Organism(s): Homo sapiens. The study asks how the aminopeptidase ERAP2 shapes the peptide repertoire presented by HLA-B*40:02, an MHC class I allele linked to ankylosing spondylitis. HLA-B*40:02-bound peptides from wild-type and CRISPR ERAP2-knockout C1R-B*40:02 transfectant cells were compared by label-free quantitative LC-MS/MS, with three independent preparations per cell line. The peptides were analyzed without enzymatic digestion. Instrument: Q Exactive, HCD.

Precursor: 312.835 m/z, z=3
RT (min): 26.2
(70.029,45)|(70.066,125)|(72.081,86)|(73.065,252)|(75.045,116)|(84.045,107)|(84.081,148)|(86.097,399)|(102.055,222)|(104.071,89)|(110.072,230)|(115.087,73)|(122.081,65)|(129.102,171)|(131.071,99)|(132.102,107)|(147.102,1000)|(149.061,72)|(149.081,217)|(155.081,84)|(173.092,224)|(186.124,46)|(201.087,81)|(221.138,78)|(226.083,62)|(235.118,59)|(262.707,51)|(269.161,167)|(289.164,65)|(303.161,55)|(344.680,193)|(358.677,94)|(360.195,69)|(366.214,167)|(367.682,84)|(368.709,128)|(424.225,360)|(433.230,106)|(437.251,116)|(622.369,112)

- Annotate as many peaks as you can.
  y1	132.102
y2	269.161
y3	366.214
y4	437.251
y6	622.369
y7++	368.709
y8++	433.230
b2	201.087
y7-NH3++	360.195
y8-H2O++	424.225
a2	173.092
immonium P	70.066
immonium E-H2O	84.045
immonium K-NH3	84.081
immonium L/I	86.097
immonium E	102.055
immonium H	110.072

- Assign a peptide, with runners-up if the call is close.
  AENGKAPHL
Assignment confidence: near certain

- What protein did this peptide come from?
  Ankyrin repeat domain-containing protein 13C (ANKRD13C, Q8N6S4), residues 428 to 436.